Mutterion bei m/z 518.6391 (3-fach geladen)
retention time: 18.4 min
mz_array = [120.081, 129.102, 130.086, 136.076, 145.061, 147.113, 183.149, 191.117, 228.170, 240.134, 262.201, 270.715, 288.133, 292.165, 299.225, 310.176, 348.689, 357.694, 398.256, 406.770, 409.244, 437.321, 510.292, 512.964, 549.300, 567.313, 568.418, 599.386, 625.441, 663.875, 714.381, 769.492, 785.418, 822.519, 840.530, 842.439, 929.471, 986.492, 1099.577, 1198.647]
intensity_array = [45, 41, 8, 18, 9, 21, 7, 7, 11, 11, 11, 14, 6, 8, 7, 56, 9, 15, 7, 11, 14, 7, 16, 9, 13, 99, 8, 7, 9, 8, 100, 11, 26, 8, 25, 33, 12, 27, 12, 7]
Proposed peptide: KVKVLGSGAFGTVYK (99%)
Modified residues: none
Elemental formula: C73H120N18O19
Calculated mass: 1552.8977 Da
Precursor error: -1.4 ppm
Species: Homo sapiens
Precursor neutral mass: 1552.895 Da
Order not shown by the fragments: K1-V2
Annotated peaks:
714.38,y6
567.31,y5
310.18,y2
120.08,F immonium
129.10,y1-H2O
842.44,y8
986.49,y10
785.42,y7
840.53,b9
147.11,y1
136.08,Y immonium
510.29,y4
357.69,y6^2
409.24,y3
549.30,y5-H2O
1099.58,y11
929.47,y9
228.17,b2
769.49,b8
625.44,b6
348.69,y6-H2O^2
145.06,internal GS
512.96,precursor-NH3^3
568.42,b5
130.09,y1-NH3
822.52,b9-H2O
663.88,y13^2
292.17,y2-H2O
1198.65,y12
437.32,b4-H2O

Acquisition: The sample under study is from Homo sapiens. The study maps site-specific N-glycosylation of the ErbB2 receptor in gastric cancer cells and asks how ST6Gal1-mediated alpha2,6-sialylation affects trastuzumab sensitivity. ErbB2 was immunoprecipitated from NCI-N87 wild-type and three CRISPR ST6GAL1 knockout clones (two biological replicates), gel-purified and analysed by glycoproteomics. The sample: material: ErbB2 immunoprecipitate, gel band. Digest: trypsin. MS instrument: Orbitrap Fusion | fragmentation: HCD.